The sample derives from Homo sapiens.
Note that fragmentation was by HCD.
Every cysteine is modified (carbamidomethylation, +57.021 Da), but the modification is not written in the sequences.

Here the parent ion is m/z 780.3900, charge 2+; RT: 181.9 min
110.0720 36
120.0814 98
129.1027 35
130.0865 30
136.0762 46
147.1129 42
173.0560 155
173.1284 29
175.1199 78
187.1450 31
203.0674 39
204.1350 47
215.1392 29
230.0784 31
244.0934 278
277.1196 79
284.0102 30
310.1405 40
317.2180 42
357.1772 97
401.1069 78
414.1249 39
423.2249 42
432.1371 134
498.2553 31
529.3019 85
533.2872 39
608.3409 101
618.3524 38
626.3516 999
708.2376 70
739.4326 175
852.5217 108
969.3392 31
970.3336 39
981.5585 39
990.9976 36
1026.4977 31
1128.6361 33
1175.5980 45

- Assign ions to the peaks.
  y(1) at 147.1129 | y(2) at 204.1350 | y(3) at 317.2180 | y(5) at 529.3019 | y(6) at 626.3516 | y(7) at 739.4326 | y(8) at 852.5217 | y(9) at 981.5585 | y(10) at 1128.6361 | b(2) at 203.0674 | b(4) at 432.1371 | b(6) at 708.2376 | y(1)-18 at 129.1027 | y(1)-17 at 130.0865 | y(6)-18 at 608.3409 | b(4)-18 at 414.1249 | internal DN at 230.0784 | internal FE at 277.1196 | internal PPD at 310.1405 | internal LPPD at 423.2249 | imm(F) at 120.0814

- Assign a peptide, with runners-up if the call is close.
  SDNDFEILPPDIGK
P(correct): 0.90

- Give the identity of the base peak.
  The peak at m/z 626.3516 comes from y(6), that is, the last 6 residues (PPDIGK), charge 1+.

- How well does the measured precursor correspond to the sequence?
  The deviation from the calculated m/z of 780.3830 is +8.9 ppm.